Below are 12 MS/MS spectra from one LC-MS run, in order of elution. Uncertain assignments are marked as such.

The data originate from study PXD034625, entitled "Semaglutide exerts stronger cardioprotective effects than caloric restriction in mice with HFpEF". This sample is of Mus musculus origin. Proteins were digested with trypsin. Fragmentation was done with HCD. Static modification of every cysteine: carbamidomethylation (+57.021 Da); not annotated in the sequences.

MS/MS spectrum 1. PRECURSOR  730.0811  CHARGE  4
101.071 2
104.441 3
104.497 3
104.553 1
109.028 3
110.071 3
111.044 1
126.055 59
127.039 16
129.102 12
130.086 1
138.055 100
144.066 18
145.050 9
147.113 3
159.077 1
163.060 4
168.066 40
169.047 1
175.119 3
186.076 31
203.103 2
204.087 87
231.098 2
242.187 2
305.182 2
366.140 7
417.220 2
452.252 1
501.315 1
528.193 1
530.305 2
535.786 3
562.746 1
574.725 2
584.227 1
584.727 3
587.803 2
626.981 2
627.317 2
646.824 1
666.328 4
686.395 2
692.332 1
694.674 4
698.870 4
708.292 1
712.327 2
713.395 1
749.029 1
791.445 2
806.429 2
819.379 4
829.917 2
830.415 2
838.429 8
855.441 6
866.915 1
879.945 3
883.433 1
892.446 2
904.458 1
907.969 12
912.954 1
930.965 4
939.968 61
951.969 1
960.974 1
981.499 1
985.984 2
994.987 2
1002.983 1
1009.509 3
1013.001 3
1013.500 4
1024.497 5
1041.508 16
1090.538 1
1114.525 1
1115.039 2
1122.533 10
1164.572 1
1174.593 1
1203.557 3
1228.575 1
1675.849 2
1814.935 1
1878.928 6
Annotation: 110.071 [imm. H] | 129.102 [y1-H2O] | 130.086 [y1-NH3] | 138.055 [HexNAc fragment] | 144.066 [HexNAc fragment] | 147.113 [y1] | 159.077 [internal-GT] | 168.066 [HexNAc-2H2O] | 186.076 [HexNAc-H2O] | 204.087 [HexNAc] | 242.187 [b2] | 305.182 [y3] | 366.140 [HexHexNAc] | 452.252 [y4] | 528.193 [Hex2HexNAc] | 626.981 [Y1^3] | 627.317 [Y1^3 M+1] | 694.674 [Y2^3] | 791.445 [b7-CH4SO] | 855.441 [b7] | 939.968 [Y1^2] | 1013.001 [Y1+Fuc^2] | 1013.500 [Y1+Fuc^2 M+1] | 1041.508 [Y2^2] | 1122.533 [Y3^2] | 1203.557 [Y4^2] | 1675.849 [Y0] | 1878.928 [Y1]
Hits:
- IKIM(+15.99)ESHPN(+1241.45)GTFSAK (fairly confident, 90%)
Chemical formula: C121H197N23O57S; Theoretical neutral mass: 2916.2944 Da; Share of listed intensity explained: 67%; Bond coverage: 5 of 14; Source protein: Immunoglobulin heavy constant mu (Ighm, P01872); Position in protein: 272-286

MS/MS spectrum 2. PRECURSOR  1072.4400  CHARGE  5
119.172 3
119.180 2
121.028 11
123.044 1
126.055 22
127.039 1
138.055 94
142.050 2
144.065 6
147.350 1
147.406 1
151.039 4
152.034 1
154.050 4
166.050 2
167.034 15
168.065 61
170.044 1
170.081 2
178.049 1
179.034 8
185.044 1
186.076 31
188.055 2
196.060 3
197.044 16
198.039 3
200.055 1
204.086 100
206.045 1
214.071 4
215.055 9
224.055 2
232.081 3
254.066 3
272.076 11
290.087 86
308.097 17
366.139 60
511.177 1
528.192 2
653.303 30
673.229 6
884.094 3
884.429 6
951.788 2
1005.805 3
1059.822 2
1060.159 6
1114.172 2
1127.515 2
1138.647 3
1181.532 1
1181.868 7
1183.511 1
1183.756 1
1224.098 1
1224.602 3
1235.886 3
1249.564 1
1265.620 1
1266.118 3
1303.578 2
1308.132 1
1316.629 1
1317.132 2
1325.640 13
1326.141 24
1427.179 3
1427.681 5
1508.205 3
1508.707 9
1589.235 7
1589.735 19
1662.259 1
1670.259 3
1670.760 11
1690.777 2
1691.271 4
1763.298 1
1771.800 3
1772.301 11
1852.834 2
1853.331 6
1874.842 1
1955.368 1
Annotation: -
Hits: not identified

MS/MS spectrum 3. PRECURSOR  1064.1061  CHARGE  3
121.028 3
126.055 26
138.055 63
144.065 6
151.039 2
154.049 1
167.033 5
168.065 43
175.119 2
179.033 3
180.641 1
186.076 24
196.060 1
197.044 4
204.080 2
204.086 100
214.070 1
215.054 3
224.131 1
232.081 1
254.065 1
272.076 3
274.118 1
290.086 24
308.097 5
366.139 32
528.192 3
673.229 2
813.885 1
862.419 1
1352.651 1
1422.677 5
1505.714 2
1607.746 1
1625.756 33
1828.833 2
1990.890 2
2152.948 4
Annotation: 138.055 [HexNAc fragment] | 144.065 [HexNAc fragment] | 168.065 [HexNAc-2H2O] | 175.119 [y1] | 186.076 [HexNAc-H2O] | 204.086 [HexNAc] | 274.118 [b2] | 290.086 [NeuGc-H2O] | 308.097 [NeuGc] | 366.139 [HexHexNAc] | 528.192 [Hex2HexNAc] | 862.419 [y8] | 1422.677 [Y0] | 1625.756 [Y1] | 1828.833 [Y2] | 1990.890 [Y3] | 2152.948 [Y4]
Hits:
- SWSTVGN(+1767.62)CTAALR (fairly confident, 90%)
Chemical formula: C126H204N24O69S; Theoretical neutral mass: 3189.2913 Da; Share of listed intensity explained: 84%; Bond coverage: 3 of 12; Source protein: Hemopexin (Hpx, Q91X72); Position in protein: 180-192

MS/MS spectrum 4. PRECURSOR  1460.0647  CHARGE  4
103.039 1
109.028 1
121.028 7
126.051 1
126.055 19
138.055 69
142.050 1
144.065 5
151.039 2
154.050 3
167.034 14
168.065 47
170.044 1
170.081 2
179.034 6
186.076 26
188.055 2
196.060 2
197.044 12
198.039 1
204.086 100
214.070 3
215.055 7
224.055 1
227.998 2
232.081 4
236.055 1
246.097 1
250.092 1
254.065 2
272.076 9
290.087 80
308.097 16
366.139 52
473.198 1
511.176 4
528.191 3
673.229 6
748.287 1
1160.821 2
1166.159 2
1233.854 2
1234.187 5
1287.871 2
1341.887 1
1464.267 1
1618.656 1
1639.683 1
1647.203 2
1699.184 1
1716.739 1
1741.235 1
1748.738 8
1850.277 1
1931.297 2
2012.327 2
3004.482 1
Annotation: -
Hits: no reliable match

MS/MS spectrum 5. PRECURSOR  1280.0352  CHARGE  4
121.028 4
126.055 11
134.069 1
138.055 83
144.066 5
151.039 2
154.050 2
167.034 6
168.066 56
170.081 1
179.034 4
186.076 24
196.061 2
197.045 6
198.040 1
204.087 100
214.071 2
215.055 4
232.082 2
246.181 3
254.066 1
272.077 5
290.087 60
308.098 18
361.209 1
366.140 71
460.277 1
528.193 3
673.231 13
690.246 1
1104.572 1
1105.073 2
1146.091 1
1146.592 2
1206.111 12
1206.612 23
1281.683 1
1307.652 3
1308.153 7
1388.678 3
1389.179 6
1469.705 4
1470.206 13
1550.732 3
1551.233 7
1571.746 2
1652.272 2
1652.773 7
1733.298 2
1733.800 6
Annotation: -
Hits: unidentified

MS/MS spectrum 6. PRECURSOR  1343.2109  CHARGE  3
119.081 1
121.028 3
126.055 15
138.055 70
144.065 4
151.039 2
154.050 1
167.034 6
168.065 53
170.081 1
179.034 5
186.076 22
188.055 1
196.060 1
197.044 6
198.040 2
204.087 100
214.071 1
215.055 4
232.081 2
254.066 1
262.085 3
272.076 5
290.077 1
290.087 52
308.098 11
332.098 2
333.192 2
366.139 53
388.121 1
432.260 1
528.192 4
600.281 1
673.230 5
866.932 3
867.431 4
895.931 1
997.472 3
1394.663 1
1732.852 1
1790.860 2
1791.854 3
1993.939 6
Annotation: 138.055 [HexNAc fragment] | 144.065 [HexNAc fragment] | 168.065 [HexNAc-2H2O] | 186.076 [HexNAc-H2O] | 204.087 [HexNAc] | 262.085 [b2] | 290.087 [NeuGc-H2O] | 308.098 [NeuGc] | 333.192 [y2] | 366.139 [HexHexNAc] | 432.260 [y3] | 528.192 [Hex2HexNAc] | 600.281 [b6] | 895.931 [Y0^2] | 997.472 [Y1^2] | 1790.860 [Y0] | 1791.854 [Y0 M+1] | 1993.939 [Y1]
Hits:
- TCPAGIMGEN(+2236.76)NTLVWK (fairly confident, 90%)
Chemical formula: C161H259N27O87S2; Theoretical neutral mass: 4026.6114 Da; Share of listed intensity explained: 84%; Bond coverage: 4 of 15; Source protein: Epidermal growth factor receptor (Egfr, Q01279); Position in protein: 594-609

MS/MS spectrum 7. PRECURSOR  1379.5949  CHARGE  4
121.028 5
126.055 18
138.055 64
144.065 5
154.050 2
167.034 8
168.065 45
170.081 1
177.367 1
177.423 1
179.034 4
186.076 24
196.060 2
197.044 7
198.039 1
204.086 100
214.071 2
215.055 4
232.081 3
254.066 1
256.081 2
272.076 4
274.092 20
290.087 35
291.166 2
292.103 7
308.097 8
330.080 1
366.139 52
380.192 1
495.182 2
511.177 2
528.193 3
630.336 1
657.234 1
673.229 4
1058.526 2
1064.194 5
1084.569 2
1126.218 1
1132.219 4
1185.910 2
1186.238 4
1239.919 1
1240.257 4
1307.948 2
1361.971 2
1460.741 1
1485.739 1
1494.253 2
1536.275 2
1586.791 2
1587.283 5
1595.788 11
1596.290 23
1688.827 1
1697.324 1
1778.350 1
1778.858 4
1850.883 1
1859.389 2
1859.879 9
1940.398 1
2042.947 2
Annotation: -
Hits: unidentified

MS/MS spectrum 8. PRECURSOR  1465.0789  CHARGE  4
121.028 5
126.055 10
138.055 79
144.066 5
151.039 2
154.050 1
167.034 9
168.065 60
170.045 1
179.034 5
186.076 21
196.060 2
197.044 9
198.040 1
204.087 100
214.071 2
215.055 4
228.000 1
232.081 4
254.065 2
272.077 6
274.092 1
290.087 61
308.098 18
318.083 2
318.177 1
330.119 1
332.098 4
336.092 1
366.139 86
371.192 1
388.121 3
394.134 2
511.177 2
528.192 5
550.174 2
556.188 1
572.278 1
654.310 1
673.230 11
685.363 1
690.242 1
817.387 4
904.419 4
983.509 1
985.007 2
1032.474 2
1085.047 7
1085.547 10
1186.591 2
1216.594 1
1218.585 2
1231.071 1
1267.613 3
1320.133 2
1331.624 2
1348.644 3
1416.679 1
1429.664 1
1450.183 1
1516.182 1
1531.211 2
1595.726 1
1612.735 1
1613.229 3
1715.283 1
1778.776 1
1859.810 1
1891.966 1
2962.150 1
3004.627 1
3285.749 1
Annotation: 138.055 [HexNAc fragment] | 144.066 [HexNAc fragment] | 168.065 [HexNAc-2H2O] | 186.076 [HexNAc-H2O] | 204.087 [HexNAc] | 290.087 [NeuGc-H2O] | 308.098 [NeuGc] | 318.177 [y3] | 366.139 [HexHexNAc] | 528.192 [Hex2HexNAc] | 817.387 [y7] | 904.419 [y8] | 1032.474 [y9] | 1216.594 [y11] | 1218.585 [Y0^2] | 1320.133 [Y1^2] | 1416.679 [y13]
Hits:
- SLGEVN(+3419.15)FTATAEALQSPELCGNK at M+2 (fairly confident, 90%)
Chemical formula: C231H372N38O134S; Theoretical neutral mass: 5854.3184 Da; Share of listed intensity explained: 75%; Bond coverage: 6 of 22; Source protein: Pregnancy zone protein (Pzp, Q61838); Position in protein: 876-898

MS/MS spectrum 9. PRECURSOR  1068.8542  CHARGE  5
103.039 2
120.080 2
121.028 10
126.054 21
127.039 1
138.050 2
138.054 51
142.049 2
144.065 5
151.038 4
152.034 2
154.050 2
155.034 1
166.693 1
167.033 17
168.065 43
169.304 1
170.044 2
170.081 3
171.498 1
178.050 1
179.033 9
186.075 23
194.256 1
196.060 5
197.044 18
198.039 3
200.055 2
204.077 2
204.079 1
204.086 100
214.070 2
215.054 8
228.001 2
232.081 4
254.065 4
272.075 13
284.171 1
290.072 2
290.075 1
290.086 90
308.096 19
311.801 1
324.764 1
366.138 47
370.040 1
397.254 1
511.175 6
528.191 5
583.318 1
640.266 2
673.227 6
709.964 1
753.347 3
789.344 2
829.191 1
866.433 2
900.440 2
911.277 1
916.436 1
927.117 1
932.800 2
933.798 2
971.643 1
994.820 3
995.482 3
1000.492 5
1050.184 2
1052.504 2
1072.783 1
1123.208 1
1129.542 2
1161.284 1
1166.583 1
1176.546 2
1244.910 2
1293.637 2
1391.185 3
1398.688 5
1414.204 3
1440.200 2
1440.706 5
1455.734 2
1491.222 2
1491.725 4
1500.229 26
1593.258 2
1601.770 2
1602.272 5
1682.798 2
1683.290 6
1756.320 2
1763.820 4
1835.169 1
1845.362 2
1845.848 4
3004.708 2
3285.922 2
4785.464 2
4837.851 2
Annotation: 120.080 [imm. F] | 138.054 [HexNAc fragment] | 144.065 [HexNAc fragment] | 168.065 [HexNAc-2H2O] | 186.075 [HexNAc-H2O] | 204.086 [HexNAc] | 284.171 [y2] | 290.086 [NeuGc-H2O] | 308.096 [NeuGc] | 366.138 [HexHexNAc] | 397.254 [y3] | 528.191 [Hex2HexNAc] | 583.318 [y5] | 640.266 [b6] | 753.347 [b7] | 866.433 [b8] | 900.440 [y8] | 932.800 [Y0^3] | 995.482 [b9] | 1000.492 [Y1^3] | 1052.504 [b10] | 1129.542 [y10] | 1293.637 [b12] | 1398.688 [Y0^2] | 1440.706 [b13] | 1500.229 [Y1^2] | 1601.770 [Y2^2] | 1602.272 [Y2^2 M+1] | 1682.798 [Y3^2] | 1683.290 [Y3^2 M+1] | 1763.820 [Y4^2]
Hits:
- GDTHTQILEGLQFN(+2543.85)LTQTSEADIHK (fairly confident, 90%)
Chemical formula: C215H343N41O115; Theoretical neutral mass: 5339.2252 Da; Share of listed intensity explained: 67%; Bond coverage: 12 of 24

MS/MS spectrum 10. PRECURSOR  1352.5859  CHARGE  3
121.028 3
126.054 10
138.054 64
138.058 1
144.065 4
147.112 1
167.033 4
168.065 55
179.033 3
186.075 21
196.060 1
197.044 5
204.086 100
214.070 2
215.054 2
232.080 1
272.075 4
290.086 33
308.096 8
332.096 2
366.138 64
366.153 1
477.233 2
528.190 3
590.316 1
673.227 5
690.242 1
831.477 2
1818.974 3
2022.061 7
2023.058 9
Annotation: 138.054 [HexNAc fragment] | 144.065 [HexNAc fragment] | 147.112 [y1] | 168.065 [HexNAc-2H2O] | 186.075 [HexNAc-H2O] | 204.086 [HexNAc] | 290.086 [NeuGc-H2O] | 308.096 [NeuGc] | 366.138 [HexHexNAc] | 477.233 [b4] | 528.190 [Hex2HexNAc] | 590.316 [b5] | 831.477 [y7] | 1818.974 [Y0] | 2022.061 [Y1] | 2023.058 [Y1 M+1]
Hits:
- FSELIVNN(+2236.76)ATEELLVK (fairly confident, 90%)
Chemical formula: C166H271N25O90; Theoretical neutral mass: 4054.7398 Da; Share of listed intensity explained: 89%; Bond coverage: 4 of 15; Source protein: Prosaposin (Psap, Q61207); Position in protein: 327-342

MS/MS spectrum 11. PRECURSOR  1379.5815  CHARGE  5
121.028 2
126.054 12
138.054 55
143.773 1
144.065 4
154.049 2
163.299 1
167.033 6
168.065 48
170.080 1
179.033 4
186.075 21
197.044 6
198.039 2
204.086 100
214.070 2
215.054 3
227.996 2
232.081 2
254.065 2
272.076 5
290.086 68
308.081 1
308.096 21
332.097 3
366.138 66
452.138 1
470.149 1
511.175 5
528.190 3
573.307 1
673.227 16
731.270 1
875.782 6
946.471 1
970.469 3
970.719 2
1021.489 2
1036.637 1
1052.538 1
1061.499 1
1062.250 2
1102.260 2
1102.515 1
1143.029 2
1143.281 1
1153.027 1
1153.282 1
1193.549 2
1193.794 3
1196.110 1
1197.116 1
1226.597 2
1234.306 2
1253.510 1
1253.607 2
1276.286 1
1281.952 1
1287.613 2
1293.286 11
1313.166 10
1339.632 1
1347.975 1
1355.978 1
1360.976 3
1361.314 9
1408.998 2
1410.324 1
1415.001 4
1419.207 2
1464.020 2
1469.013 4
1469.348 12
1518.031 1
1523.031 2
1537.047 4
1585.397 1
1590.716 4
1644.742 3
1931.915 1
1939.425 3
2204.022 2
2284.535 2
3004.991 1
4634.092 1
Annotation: -
Hits: no reliable match

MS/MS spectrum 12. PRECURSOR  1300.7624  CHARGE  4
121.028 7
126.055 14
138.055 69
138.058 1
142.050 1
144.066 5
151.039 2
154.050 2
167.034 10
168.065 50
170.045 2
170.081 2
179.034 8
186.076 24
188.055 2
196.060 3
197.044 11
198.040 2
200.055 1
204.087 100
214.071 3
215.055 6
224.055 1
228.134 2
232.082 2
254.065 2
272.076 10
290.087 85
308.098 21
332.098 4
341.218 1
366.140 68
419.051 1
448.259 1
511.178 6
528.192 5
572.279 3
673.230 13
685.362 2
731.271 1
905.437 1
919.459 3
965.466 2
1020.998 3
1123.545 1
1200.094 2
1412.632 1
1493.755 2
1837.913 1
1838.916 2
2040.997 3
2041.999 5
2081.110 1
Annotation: 138.055 [HexNAc fragment] | 144.066 [HexNAc fragment] | 168.065 [HexNAc-2H2O] | 186.076 [HexNAc-H2O] | 204.087 [HexNAc] | 228.134 [b2] | 290.087 [NeuGc-H2O] | 308.098 [NeuGc] | 341.218 [b3] | 366.140 [HexHexNAc] | 448.259 [y4] | 528.192 [Hex2HexNAc] | 919.459 [b8] | 1020.998 [Y1^2] | 1837.913 [Y0] | 1838.916 [Y0 M+1] | 2040.997 [Y1] | 2041.999 [Y1 M+1]
Hits:
- NLINDYVSNQTQGMIK plus an N-glycan near 3362 Da; its composition is open (fairly confident, 90%)